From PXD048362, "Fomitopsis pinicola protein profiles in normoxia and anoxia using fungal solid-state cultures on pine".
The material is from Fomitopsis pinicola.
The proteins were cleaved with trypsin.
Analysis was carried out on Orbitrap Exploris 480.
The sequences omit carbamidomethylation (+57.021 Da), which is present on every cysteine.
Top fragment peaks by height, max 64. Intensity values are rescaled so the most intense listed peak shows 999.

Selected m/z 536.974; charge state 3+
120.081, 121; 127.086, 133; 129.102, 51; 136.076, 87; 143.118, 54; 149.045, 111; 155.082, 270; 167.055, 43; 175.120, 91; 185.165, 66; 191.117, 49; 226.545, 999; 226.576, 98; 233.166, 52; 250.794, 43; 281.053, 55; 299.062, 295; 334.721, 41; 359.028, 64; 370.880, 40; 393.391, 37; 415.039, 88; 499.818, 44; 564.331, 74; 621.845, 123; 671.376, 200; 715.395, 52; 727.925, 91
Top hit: GPIVDEGALVDVLRR (high, 90%)
Modified residues: none; Chemical formula: C70H121N21O22; Calculated monoisotopic mass: 1607.8995 Da; Bonds covered: 5 of 14; Protein: D-isomer specific 2-hydroxyacid dehydrogenase NAD-binding domain-containing protein (FOMPIDRAFT_51222, S8EL00); Position in protein: 244-258; Observed mass: 1607.900 Da
Labelled peaks: 175.120 y1+; 564.331 y10++; 621.845 y11++; 671.376 y12++; 727.925 y13++; 155.082 b2+; 127.086 a2+